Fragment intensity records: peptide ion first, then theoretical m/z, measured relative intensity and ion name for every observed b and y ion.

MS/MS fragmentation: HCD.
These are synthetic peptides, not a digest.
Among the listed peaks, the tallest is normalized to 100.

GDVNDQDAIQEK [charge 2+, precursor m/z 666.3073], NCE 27
147.11   21 (y1)
173.06   10 (b2)
272.12   38 (b3)
276.16   42 (y2)
386.17   6 (b4)
404.21   80 (y3)
416.21   2 (y7^2+)
473.73   2 (y8^2+)
501.19   19 (b5)
517.30   39 (y4)
530.75   21 (y9^2+)
580.28   26 (y10^2+)
588.34   46 (y5)
629.25   6 (b6)
703.36   77 (y6)
744.28   4 (b7)
815.32   5 (b8)
831.42   53 (y7)
928.40   12 (b9)
946.45   90 (y8)
1056.46   3 (b10)
1060.49   100 (y9)
1159.56   4 (y10)
1185.50   2 (b11)

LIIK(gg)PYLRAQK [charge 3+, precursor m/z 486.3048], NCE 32
147.11   2 (y1)
227.18   12 (b2)
438.26   14 (y7^2+)
502.31   4 (y4)
559.33   25 (y8^2+)
615.39   5 (y5)
615.87   14 (y9^2+)
672.41   4 (y10^2+)
778.46   6 (y6)
875.51   100 (y7)
1117.65   3 (y8)

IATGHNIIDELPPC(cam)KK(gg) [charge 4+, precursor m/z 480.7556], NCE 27
185.13   17 (b2)
261.16   3 (y1)
297.65   1 (b6^2+)
323.67   4 (y4^2+)
354.20   3 (b7^2+)
372.20   100 (y5^2+)
389.25   5 (y2)
468.25   13 (b9^2+)
480.26   37 (b5)
480.92   7 (y11^3+)
532.77   17 (b10^2+)
549.28   7 (y3)
589.31   12 (b11^2+)
594.30   8 (b6)
602.98   5 (y15^3+)
646.33   65 (y4)
663.86   2 (y10^2+)
686.37   12 (b13^2+)
707.38   18 (b7)
743.39   73 (y5)
820.47   9 (b8)
856.47   2 (y6)
935.49   10 (b9)
1064.54   34 (b10)

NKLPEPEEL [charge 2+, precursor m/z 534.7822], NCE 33
132.10   65 (y1)
261.14   17 (y2)
340.19   22 (b6^2+)
356.23   99 (b3)
390.19   5 (y3)
453.28   12 (b4)
469.23   36 (b8^2+)
487.24   100 (y4)
582.32   88 (b5)
679.38   6 (b6)
713.34   21 (y6)
808.42   49 (b7)
826.42   19 (y7)
937.46   21 (b8)
954.51   3 (y8)

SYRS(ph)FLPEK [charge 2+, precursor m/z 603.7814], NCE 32
147.11   55 (y1)
276.16   16 (y2)
373.21   100 (y3)
407.20   9 (b3)
486.29   7 (y4)
834.35   46 (b6)
1060.45   13 (b8)